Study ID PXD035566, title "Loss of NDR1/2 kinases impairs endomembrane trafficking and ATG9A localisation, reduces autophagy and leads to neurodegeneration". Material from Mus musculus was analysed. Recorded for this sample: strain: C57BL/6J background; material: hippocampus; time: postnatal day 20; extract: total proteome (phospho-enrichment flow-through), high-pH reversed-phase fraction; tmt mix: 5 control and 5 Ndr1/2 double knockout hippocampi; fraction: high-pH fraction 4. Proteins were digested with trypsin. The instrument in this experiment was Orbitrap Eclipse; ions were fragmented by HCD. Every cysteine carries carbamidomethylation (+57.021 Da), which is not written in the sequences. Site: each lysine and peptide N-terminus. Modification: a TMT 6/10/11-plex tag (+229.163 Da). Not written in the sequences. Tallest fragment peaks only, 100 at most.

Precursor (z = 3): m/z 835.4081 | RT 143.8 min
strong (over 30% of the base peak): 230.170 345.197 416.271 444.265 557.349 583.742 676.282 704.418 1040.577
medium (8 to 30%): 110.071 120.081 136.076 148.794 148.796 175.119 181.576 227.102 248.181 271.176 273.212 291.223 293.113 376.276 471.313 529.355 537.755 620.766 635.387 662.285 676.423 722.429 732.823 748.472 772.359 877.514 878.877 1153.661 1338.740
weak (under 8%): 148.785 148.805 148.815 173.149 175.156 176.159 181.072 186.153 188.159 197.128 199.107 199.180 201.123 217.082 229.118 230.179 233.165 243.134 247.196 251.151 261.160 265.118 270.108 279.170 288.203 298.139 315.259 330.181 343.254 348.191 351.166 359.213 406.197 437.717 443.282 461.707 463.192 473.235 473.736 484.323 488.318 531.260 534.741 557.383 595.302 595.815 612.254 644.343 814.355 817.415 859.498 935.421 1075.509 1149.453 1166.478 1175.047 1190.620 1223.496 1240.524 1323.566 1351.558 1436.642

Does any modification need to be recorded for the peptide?
Yes, this peptide carries deamidation on Q4.

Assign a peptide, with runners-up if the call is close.
DRCQ(+0.98)CTDGQIYEIFSLIR - fairly high, 90%

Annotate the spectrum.
imm. F 120.081, imm. Y 136.076, y1+ 175.119, tag ion 230.170, b2++ 251.151, y2-NH3+ 271.176, y2+ 288.203, IFS-H2O internal 330.181, b1+ 345.197, IFS internal 348.191, IYE internal 406.197, y4+ 488.318, b7++ 583.742, b8++ 612.254, y5+ 635.387, b9++ 676.282, b10++ 732.823, y6+ 748.472, b4-H2O+ 772.359, b11++ 814.355, y7-H2O+ 859.498, y7+ 877.514, b12++ 878.877, b13++ 935.421, y8+ 1040.577, b7-NH3+ 1149.453, y9+ 1153.661, b7+ 1166.478, b8+ 1223.496, a9+ 1323.566, y11+ 1338.740, b9+ 1351.558

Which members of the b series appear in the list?
b1, b2, b7, b8, b9, b10, b11, b12 and b13.